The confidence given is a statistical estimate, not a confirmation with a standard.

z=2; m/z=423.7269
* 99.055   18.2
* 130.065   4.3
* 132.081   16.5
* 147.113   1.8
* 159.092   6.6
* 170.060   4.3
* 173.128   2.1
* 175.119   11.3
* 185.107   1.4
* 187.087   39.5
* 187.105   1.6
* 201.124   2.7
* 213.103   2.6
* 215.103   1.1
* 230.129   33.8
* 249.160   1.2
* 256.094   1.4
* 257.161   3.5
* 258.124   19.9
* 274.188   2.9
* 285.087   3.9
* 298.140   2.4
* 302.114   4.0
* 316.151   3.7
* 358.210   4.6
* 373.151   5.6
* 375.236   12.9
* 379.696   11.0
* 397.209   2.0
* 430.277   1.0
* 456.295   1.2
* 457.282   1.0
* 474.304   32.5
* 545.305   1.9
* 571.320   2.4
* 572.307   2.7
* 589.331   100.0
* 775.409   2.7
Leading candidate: AWDVTVR
Est. probability: 99%
Alternatives: none
PTMs: none
Explained intensity: 73%
Observed mass: 845.439 Da
Fragment annotation:
* 99.055   18.2 "unknown"
* 130.065   4.3 "unknown"
* 132.081   16.5 "unknown"
* 147.113   1.8 "unknown"
* 159.092   6.6 "imm W"
* 170.060   4.3 "unknown"
* 173.128   2.1 "int VT-CO"
* 175.119   11.3 "y(1)"
* 185.107   1.4 "unknown"
* 187.087   39.5 "unknown"
* 187.105   1.6 "unknown"
* 201.124   2.7 "int VT"
* 213.103   2.6 "unknown"
* 215.103   1.1 "int DV"
* 230.129   33.8 "a(2)"
* 249.160   1.2 "unknown"
* 256.094   1.4 "unknown"
* 257.161   3.5 "y(2)-NH3"
* 258.124   19.9 "b(2)"
* 274.188   2.9 "y(2)"
* 285.087   3.9 "unknown"
* 298.140   2.4 "int DVT-H2O"
* 302.114   4.0 "int WD"
* 316.151   3.7 "int DVT"
* 358.210   4.6 "y(3)-NH3"
* 373.151   5.6 "b(3)"
* 375.236   12.9 "y(3)"
* 379.696   11.0 "y(6)-NH3++"
* 397.209   2.0 "unknown"
* 430.277   1.0 "unknown"
* 456.295   1.2 "y(4)-H2O"
* 457.282   1.0 "y(4)-NH3"
* 474.304   32.5 "y(4)"
* 545.305   1.9 "unknown"
* 571.320   2.4 "y(5)-H2O"
* 572.307   2.7 "y(5)-NH3"
* 589.331   100.0 "y(5)"
* 775.409   2.7 "y(6)"

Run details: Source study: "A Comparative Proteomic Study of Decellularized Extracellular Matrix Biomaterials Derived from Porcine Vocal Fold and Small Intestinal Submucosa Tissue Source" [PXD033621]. Organism: Sus scrofa. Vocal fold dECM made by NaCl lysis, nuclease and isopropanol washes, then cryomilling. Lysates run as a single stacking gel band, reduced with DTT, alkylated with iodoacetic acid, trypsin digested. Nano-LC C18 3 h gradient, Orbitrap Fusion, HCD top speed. Sample conditions: material: vocal fold; treatment: native (not decellularized). Proteolysis: trypsin. Instrument = Orbitrap Fusion.